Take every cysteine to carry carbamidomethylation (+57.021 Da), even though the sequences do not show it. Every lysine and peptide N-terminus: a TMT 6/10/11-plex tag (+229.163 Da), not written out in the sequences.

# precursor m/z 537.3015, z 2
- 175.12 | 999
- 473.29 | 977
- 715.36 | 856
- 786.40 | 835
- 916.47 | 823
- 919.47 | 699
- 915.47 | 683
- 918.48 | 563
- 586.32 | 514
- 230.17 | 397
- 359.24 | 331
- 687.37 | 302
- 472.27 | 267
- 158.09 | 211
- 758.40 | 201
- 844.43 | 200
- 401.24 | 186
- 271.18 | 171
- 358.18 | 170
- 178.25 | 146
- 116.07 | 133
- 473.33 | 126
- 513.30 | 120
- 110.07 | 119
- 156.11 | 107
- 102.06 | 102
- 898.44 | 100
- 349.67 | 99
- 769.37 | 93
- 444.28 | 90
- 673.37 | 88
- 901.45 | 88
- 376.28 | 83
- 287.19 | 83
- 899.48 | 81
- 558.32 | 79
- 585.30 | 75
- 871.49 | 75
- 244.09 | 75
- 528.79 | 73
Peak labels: 175.12 [y1 +R]; 359.24 [y3 +AI]; 673.37 [y6 +ANE]; 287.19 [b1 +G]; 401.24 [b2 +N]; 472.27 [b3 +A]; 586.32 [b4 +N]; 715.36 [b5 +E]; 786.40 [b6 +A]; 899.48 [b7 +I]; 158.09 [y1-NH3]; 271.18 [y2-NH3]; 585.30 [y5-NH3]; 769.37 [b6-NH3]; 444.28 [a3]; 558.32 [a4]; 687.37 [a5]; 758.40 [a6]; 871.49 [a7]; 528.79 [precursor-NH3^2]; 244.09 [internal NE]; 102.06 [imm. E]; 230.17 [cleaved tag]
Proposed sequence: GNANEAIR, probability 0.99
Mods: only the fixed ones
Elemental formula: C41[13C]4H77N14[15N]O15
Theoretical neutral mass: 1072.5828 Da

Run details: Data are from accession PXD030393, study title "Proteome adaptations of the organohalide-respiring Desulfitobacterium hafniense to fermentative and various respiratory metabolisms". Species sampled: Desulfitobacterium hafniense DCB-2. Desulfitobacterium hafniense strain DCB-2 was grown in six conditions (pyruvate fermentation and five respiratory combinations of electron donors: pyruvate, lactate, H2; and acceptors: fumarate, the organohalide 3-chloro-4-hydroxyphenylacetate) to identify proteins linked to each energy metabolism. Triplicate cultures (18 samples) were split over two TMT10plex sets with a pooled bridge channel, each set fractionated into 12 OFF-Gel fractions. Recorded for this sample: strain: DCB-2; material: cells; extract: OFF-Gel peptide fraction; fraction: 05. Enzymatic digestion was performed using trypsin. MS2 spectra: HCD, acquired on Orbitrap Fusion Lumos.